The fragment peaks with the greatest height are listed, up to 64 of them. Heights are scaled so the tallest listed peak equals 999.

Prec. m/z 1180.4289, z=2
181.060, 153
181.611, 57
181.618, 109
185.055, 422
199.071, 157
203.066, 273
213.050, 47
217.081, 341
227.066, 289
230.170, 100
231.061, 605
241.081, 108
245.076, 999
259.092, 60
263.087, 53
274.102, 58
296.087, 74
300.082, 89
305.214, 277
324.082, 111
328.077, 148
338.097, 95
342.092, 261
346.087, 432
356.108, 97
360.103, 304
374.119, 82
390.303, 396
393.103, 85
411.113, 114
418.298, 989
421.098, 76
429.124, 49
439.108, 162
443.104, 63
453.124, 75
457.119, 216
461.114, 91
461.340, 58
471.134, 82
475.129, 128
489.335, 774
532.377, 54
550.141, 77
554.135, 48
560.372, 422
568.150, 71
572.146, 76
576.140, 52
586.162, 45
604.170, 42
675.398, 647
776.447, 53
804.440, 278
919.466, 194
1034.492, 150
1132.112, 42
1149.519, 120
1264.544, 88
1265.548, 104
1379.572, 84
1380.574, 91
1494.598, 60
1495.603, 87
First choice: [+304.2071]-LAADEDDDDDDEEDDDED
Estimated confidence: 0.99
Lower-ranked matches: none close
PTMs: a TMTpro tag on the N-terminus
Elemental formula: C84[13C]7H131N19[15N]2O52
Theoretical neutral mass: 2358.8427 Da
Bonds covered: 12 of 17
Protein's organism: Homo sapiens
Order not fixed by the main ion series: E12-D16, E17-D18
Interpreted peaks: 203.066 -> internal DD-CO; 231.061 -> internal DD; 241.081 -> internal EE-H2O; 245.076 -> y2-H2O; 259.092 -> internal EE; 263.087 -> y2; 305.214 -> whole tag; 346.087 -> internal DDD; 356.108 -> internal DEE-H2O; 360.103 -> y3-H2O; 374.119 -> internal DEE; 390.303 -> a1; 418.298 -> b1; 461.114 -> internal DDDD; 461.340 -> a2; 475.129 -> y4-H2O; 489.335 -> b2; 532.377 -> a3; 560.372 -> b3; 675.398 -> b4; 776.447 -> a5; 804.440 -> b5; 919.466 -> b6; 1034.492 -> b7; 1149.519 -> b8; 1264.544 -> b9; 1265.548 -> b9 isotope; 1379.572 -> b10; 1380.574 -> b10 isotope; 1494.598 -> b11; 1495.603 -> b11 isotope

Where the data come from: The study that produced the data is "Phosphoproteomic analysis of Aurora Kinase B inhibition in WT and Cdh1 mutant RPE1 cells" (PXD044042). Source species: Homo sapiens. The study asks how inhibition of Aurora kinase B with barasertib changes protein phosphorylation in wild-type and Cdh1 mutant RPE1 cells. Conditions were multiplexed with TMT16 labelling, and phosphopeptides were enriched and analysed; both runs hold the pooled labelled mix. Conditions of this sample: strain: RPE1; material: cells; tmt mix: wild type and Cdh1 mutant, barasertib and untreated. Protein digestion was performed with trypsin. The instrument was Orbitrap Eclipse, and the fragmentation method was HCD.